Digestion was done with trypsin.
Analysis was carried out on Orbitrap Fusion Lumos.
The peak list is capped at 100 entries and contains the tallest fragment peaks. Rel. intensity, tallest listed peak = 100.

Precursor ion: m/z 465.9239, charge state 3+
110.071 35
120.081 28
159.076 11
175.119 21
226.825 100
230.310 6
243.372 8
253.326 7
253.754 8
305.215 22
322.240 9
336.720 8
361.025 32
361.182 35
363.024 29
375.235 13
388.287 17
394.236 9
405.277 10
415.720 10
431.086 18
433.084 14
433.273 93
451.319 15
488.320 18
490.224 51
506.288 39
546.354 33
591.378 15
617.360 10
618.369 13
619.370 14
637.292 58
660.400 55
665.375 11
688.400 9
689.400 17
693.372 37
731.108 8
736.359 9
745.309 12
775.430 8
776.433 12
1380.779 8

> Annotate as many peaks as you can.
y1 +R at 175.119 | y3 +GE at 361.182 | y4 +E at 490.224 | y5 +F at 637.292 | y6 +V at 736.359 | b1 +(tmtpro)-Q at 433.273 | b2 +L at 546.354 | b3 +N at 660.400 | a1 at 405.277 | imm(F) at 120.081 | intact tag at 305.215

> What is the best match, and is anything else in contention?
1) (tmtpro)-QLNVFEGER 99%
Apparently also in the isolation window: (tmtpro)-GSGISAEILSR [z=3] - y3 at 375.235 | y4 at 488.320 | b3 at 506.288 | y5 at 617.360 | b4 at 619.370 | y6 at 688.400 | y7 at 775.430